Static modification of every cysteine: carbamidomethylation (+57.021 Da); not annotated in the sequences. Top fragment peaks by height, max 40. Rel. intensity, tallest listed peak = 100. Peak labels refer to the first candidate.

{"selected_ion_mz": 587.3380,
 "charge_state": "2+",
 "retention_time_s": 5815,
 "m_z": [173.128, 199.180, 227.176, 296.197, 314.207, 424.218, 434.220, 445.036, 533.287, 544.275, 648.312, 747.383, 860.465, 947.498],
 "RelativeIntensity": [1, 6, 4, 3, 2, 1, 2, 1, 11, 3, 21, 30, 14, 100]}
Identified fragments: 434.220 [y3 +MQR] | 533.287 [y4 +V] | 648.312 [y5 +D] | 747.383 [y6 +V] | 860.465 [y7 +L] | 947.498 [y8 +S] | 227.176 [b2 +LL] | 314.207 [b3 +S] | 296.197 [b3-18] | 199.180 [a2]
Top candidate: LLSLVDVMQR
Conf.: very high, 99%
Modified residues: none
Molecular formula: C51H92N14O15S
Calculated monoisotopic mass: 1172.6587 Da
Precursor mass error: +2.3 ppm
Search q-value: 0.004
Protein: von Willebrand factor (VWF, P04275)
Location: 1754-1763
Taxon: Homo sapiens

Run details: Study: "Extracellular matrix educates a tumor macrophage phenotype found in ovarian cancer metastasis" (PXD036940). Organism(s): Homo sapiens. Sample details: clinical group: ovarian cancer metastasis; extract: ECM enrichment, urea solubilization, trypsin digest. The protein sample was treated with trypsin for digestion. The experiment used Q Exactive as its mass spectrometer.